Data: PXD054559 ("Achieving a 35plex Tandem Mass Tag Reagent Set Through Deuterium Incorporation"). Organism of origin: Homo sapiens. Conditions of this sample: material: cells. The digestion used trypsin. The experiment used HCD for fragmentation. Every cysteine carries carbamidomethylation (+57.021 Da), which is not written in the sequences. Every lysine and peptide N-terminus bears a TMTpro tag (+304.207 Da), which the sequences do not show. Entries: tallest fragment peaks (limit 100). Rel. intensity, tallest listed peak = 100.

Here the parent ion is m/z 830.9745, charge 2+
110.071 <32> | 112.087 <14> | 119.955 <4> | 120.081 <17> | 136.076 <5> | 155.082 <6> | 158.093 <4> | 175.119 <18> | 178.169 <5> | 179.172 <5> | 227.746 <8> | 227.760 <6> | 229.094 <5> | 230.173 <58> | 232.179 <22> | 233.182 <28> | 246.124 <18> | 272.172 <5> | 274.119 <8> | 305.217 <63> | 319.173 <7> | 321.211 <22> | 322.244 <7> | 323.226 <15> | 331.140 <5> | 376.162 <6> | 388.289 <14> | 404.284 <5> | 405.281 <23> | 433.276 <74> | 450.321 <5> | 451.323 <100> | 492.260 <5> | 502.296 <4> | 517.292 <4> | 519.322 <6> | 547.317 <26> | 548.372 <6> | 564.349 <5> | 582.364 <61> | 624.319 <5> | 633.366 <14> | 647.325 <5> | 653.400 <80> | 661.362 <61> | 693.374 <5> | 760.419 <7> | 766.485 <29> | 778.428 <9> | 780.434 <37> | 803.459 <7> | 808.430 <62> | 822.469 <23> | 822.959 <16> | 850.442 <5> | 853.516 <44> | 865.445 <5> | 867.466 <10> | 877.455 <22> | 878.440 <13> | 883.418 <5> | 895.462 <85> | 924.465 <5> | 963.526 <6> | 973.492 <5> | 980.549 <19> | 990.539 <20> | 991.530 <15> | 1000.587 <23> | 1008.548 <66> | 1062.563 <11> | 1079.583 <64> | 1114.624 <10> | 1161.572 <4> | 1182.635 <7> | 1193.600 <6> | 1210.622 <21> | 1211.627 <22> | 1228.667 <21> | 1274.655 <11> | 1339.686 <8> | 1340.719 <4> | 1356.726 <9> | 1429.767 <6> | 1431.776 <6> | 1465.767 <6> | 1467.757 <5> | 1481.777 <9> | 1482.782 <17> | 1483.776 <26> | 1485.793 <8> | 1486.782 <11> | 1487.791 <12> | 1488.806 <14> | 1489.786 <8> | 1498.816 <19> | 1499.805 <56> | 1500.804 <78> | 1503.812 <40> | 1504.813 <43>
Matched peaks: 451.323 -> y(1), 582.364 -> y(2), 653.400 -> y(3), 766.485 -> y(4), 853.516 -> y(5), 1000.587 -> y(6), 1114.624 -> y(7), 1228.667 -> y(8), 433.276 -> b(1), 547.317 -> b(2), 661.362 -> b(3), 808.430 -> b(4), 895.462 -> b(5), 1008.548 -> b(6), 1079.583 -> b(7), 1210.622 -> b(8), 564.349 -> y(2)-H2O, 877.455 -> b(5)-H2O, 878.440 -> b(5)-NH3, 990.539 -> b(6)-H2O, 1062.563 -> b(7)-NH3, 1193.600 -> b(8)-NH3, 405.281 -> a(1), 519.322 -> a(2), 633.366 -> a(3), 780.434 -> a(4), 867.466 -> a(5), 980.549 -> a(6), 1182.635 -> a(8), 229.094 -> int NN, 376.162 -> int NNF, 120.081 -> imm F, 305.217 -> whole tag, 1211.627 -> b(8) isotope
Sequences that fit:
1) QNNFSLAMK [99%]
Elemental formula: C61[13C]14H123N15[15N]4O20S
Calculated monoisotopic mass: 1659.9264 Da
Precursor error: +4.9 ppm
Explained intensity: 56%
Cleavages seen: 8 of 8
Protein's organism: Homo sapiens
Neutral mass: 1659.934 Da
Residues the ladder does not order: none